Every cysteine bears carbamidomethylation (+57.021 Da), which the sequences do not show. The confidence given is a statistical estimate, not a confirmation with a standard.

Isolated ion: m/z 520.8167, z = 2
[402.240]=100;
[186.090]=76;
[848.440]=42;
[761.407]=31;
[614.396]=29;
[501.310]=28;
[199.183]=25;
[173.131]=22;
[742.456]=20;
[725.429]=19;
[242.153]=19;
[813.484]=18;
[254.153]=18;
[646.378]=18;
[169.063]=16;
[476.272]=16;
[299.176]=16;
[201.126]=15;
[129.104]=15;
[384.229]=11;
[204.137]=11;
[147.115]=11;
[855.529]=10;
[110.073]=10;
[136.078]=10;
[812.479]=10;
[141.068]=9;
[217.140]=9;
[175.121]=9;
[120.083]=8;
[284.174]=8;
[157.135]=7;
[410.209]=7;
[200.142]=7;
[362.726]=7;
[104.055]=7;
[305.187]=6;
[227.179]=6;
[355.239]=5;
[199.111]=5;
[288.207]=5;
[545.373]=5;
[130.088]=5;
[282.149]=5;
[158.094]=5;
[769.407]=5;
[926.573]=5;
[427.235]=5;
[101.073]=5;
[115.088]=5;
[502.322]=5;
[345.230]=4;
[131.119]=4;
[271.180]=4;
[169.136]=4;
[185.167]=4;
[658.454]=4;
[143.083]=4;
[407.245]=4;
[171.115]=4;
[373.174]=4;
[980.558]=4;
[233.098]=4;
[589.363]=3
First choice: ANIQIVPTGK
Probability: 0.99
Other candidates: none close
Molecular formula: C46H81N13O14; Precursor error: +15.6 ppm; Neutral mass: 1039.619 Da
Annotated peaks: 101.073 is Q immonium; 129.104 is y1-H2O+; 130.088 is y1-NH3+; 147.115 is y1+; 158.094 is a2+; 169.063 is b2-NH3+; 171.115 is PT-CO internal; 186.090 is b2+; 199.111 is PT internal; 204.137 is y2+; 242.153 is y5-H2O++; 271.180 is a3+; 282.149 is b3-NH3+; 299.176 is b3+; 305.187 is y3+; 355.239 is IQI internal; 362.726 is y7-H2O++; 384.229 is y4-H2O+; 402.240 is y4+; 410.209 is b4-NH3+; 427.235 is b4+; 501.310 is y5+; 614.396 is y6+; 725.429 is y7-NH3+; 742.456 is y7+

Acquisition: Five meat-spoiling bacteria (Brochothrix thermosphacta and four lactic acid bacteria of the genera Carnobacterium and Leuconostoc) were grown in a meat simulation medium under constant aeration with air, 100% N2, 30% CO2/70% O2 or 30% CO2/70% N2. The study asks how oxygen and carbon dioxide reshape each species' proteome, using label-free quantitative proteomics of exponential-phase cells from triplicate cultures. Enzymatic digestion was performed using trypsin. Instrument and fragmentation method: Q Exactive HF-X, HCD.